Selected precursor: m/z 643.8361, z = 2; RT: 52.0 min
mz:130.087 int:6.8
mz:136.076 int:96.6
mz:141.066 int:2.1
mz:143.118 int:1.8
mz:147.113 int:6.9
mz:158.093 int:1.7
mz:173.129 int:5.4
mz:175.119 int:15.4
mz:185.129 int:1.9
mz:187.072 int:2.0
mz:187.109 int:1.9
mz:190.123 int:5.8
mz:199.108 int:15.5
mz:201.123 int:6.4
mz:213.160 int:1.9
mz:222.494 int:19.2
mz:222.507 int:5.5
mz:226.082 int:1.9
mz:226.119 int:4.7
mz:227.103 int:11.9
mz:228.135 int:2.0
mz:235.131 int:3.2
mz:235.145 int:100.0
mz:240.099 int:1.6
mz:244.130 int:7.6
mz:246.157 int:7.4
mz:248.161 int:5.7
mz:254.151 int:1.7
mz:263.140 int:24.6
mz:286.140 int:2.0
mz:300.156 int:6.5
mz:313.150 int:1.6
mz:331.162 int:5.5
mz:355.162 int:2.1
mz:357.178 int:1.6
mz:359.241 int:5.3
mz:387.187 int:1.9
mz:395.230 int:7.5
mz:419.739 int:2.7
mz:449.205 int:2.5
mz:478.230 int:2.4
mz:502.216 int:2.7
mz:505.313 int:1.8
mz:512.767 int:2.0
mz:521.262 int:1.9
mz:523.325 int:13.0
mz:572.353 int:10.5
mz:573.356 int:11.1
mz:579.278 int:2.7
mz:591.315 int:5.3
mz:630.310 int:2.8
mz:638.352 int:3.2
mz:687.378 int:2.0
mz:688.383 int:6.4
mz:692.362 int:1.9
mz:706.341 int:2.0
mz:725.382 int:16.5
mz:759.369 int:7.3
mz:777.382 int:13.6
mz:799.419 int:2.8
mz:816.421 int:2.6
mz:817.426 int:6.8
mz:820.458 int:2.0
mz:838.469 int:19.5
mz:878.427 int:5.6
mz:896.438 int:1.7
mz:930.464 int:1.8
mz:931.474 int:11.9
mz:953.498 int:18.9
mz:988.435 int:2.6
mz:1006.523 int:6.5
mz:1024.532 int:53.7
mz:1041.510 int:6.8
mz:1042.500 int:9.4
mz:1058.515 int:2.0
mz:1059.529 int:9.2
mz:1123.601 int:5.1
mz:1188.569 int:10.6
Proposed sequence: YVADLSDKFTK (0.99)
Modified residues: none
Precursor error: +1.7 ppm
Share of listed intensity explained: 63%
Source protein: Probable 6-phosphogluconolactonase (KK1_033096, A0A151RS78)
Location: 84-94
Neutral mass: 1285.658 Da
Annotated peaks: 147.113 -> y1; 248.161 -> y2; 395.230 -> y3; 523.325 -> y4; 638.352 -> y5; 725.382 -> y6; 838.469 -> y7; 419.739 -> y7++; 953.498 -> y8; 1024.532 -> y9; 512.767 -> y9++; 1123.601 -> y10; 263.140 -> b2; 449.205 -> b4; 130.087 -> y1-NH3; 505.313 -> y4-H2O; 820.458 -> y7-H2O; 1006.523 -> y9-H2O; 235.145 -> a2; 173.129 -> int LS-CO; 187.072 -> int AD; 201.123 -> int LS; 244.130 -> int DK; 286.140 -> int VAD; 300.156 -> int ADL; 313.150 -> int SDK-H2O; 331.162 -> int SDK; 387.187 -> int ADLS; 478.230 -> int SDKF; 136.076 -> Y immonium

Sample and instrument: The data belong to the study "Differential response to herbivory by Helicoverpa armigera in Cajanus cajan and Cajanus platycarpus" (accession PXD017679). The sample material stems from Cajanus cajan. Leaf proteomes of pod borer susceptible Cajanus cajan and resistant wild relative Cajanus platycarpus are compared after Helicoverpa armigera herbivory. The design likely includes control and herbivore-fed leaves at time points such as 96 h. Experimental condition: material: leaf. Enzyme used for proteolysis: trypsin. The data come from Q Exactive HF.